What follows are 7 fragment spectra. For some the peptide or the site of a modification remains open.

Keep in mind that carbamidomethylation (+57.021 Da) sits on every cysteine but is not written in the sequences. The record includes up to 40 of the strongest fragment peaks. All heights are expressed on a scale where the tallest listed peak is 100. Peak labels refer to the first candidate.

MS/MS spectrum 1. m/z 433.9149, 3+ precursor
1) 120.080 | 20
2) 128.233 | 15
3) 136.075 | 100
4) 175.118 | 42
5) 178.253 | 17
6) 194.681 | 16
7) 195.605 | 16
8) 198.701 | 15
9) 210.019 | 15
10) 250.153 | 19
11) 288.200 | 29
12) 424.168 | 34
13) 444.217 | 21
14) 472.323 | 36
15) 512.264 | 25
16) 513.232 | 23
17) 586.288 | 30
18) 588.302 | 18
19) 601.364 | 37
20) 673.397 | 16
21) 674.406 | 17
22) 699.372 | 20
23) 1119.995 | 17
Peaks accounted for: no assignments
Leading candidate: unidentified

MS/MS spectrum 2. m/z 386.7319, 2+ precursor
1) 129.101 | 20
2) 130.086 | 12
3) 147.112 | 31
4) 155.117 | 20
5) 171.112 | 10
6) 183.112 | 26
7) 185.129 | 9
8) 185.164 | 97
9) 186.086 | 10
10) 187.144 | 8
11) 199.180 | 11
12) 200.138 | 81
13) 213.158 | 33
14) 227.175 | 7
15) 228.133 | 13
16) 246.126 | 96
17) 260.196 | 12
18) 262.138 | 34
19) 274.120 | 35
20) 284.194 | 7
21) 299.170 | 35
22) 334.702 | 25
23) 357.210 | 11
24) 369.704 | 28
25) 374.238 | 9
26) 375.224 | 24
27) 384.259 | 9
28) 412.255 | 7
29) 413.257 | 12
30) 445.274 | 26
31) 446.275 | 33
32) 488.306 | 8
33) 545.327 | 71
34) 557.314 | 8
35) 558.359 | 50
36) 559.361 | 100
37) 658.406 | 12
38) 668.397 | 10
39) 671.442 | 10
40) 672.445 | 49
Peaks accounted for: 129.10 y(1)-H2O | 130.09 y(1)-NH3 | 147.11 y(1) | 200.14 a(2) | 228.13 b(2) | 262.14 y(2) | 284.19 internal LGL | 357.21 y(3)-H2O | 375.22 y(3) | 488.31 y(4) | 545.33 y(5) | 658.41 y(6)
Leading candidate: NLGLLDK, 0.95
Bond coverage: 6 of 6
Order not fixed by the main ion series: none

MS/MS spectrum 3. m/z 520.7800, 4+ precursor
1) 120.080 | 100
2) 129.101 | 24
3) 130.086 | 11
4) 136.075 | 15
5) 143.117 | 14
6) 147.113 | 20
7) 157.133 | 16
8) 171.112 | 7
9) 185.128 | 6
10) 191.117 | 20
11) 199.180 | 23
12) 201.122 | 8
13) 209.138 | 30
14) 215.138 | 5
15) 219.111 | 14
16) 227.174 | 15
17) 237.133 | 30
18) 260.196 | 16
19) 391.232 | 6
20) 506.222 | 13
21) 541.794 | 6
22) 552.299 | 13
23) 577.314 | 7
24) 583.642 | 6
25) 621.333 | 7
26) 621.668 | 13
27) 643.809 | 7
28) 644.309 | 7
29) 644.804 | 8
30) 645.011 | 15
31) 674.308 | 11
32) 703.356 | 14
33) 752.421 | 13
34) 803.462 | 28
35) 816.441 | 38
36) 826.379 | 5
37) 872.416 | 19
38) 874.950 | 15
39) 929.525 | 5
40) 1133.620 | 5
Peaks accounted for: 120.08 imm. F | 129.10 y(1)-H2O | 130.09 y(1)-NH3 | 136.08 imm. Y | 147.11 y(1) | 157.13 internal AL-CO | 185.13 internal AL | 191.12 a(2) | 201.12 internal SI | 219.11 b(2) | 260.20 y(2) | 552.30 y(4) | 583.64 y(15)^3+ | 621.33 y(16)^3+ | 621.67 y(16)^3+ isotope | 645.01 y(17)^3+ | 752.42 y(6) | 874.95 y(15)^2+ | 1133.62 y(10)
Leading candidate: FALDEDKKPQGVSIYEIK, 0.90
Bond coverage: 8 of 17
Order not fixed by the main ion series: D4-K8, P9-V12, S13-I14, Y15-E16

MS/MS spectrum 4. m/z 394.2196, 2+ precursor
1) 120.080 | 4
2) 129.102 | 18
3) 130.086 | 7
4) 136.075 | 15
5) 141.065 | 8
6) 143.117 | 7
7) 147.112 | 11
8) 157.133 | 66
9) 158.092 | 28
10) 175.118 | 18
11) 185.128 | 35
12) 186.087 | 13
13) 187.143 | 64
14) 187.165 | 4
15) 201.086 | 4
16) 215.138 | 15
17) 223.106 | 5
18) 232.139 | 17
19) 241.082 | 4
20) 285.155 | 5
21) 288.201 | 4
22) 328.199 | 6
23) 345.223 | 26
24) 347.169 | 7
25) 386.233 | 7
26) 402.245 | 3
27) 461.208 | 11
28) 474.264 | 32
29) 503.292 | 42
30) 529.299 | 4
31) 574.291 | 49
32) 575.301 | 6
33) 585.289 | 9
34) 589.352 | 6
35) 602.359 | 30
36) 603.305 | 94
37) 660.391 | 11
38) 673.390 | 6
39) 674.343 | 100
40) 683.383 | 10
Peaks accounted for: 157.13 a(2) | 158.09 y(1)-NH3 | 175.12 y(1) | 185.13 b(2) | 201.09 internal AE | 288.20 y(2) | 328.20 y(3)-NH3 | 345.22 y(3) | 474.26 y(4) | 603.31 y(5) | 674.34 y(6)
Leading candidate: LAEEGIR, 0.98
Bond coverage: 6 of 6
Order not fixed by the main ion series: none

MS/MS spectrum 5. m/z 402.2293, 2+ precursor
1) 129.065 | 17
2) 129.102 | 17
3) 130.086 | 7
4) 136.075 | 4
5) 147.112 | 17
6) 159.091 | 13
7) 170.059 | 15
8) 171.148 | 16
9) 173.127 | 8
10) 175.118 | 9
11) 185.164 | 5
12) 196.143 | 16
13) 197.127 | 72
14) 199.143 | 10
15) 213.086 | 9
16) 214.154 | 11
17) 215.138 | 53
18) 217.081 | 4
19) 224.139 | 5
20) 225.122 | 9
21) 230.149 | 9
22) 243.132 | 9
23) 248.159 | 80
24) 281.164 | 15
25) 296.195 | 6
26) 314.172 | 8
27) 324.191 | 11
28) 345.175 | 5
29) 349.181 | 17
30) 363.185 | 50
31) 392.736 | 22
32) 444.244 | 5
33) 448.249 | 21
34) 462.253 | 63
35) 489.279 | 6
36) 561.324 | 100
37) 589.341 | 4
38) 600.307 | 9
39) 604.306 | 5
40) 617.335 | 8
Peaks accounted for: 129.10 y(1)-H2O | 130.09 y(1)-NH3 | 147.11 y(1) | 171.15 internal VV-CO | 199.14 internal VV | 215.14 a(2) | 217.08 internal DT | 225.12 b(2)-H2O | 230.15 y(2)-H2O | 243.13 b(2) | 248.16 y(2) | 281.16 y(5)^2+ | 314.17 internal VVD | 324.19 b(3)-H2O | 345.18 y(3)-H2O | 363.19 y(3) | 444.24 y(4)-H2O | 462.25 y(4) | 561.32 y(5)
Leading candidate: EIVVDTK, 0.90
Bond coverage: 5 of 6
Order not fixed by the main ion series: E1-I2

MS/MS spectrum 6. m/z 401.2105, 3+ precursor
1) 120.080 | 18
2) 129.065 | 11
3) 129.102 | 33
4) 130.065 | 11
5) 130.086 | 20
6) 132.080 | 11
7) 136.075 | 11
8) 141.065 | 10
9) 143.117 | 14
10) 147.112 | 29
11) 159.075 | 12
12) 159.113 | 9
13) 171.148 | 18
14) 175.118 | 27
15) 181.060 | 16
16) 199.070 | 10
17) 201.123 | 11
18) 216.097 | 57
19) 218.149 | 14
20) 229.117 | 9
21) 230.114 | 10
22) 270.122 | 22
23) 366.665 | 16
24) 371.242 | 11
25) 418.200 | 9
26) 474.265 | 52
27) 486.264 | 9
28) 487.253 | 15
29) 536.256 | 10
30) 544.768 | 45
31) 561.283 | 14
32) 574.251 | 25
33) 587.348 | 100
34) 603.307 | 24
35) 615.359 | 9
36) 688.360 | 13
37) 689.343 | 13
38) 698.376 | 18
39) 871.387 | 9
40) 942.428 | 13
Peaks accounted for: 129.10 y(1)-H2O | 130.09 y(1)-NH3 | 147.11 y(1) | 201.12 a(2) | 218.15 y(2) | 229.12 b(2) | 487.25 y(9)^2+ | 536.26 y(10)-NH3^2+ | 544.77 y(10)^2+ | 871.39 b(8)
Leading candidate: LDENDRAGLAK, 0.95
Bond coverage: 5 of 10
Order not fixed by the main ion series: E3-G8

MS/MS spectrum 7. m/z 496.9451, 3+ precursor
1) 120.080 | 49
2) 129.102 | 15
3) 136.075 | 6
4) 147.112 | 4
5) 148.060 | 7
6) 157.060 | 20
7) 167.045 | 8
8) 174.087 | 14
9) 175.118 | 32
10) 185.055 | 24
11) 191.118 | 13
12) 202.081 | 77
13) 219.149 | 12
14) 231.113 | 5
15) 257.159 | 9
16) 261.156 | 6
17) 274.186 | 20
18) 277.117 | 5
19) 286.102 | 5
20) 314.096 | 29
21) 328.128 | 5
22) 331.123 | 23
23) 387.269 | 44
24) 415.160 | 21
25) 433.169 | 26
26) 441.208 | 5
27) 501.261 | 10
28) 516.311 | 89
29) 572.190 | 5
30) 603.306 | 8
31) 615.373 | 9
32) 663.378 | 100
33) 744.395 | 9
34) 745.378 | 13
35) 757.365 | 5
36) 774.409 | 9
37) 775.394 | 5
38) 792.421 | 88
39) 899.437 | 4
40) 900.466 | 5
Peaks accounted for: no assignments
Leading candidate: no confident match

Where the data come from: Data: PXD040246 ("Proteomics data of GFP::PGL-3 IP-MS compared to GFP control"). In terms of species, the sample is from Caenorhabditis elegans. Experimental condition: material: embryos; treatment: heat stress (26 °C); extract: GFP-Trap immunoprecipitation. Protein cleavage by trypsin. Tandem mass spectra were obtained on Orbitrap Exploris 480 by means of HCD fragmentation.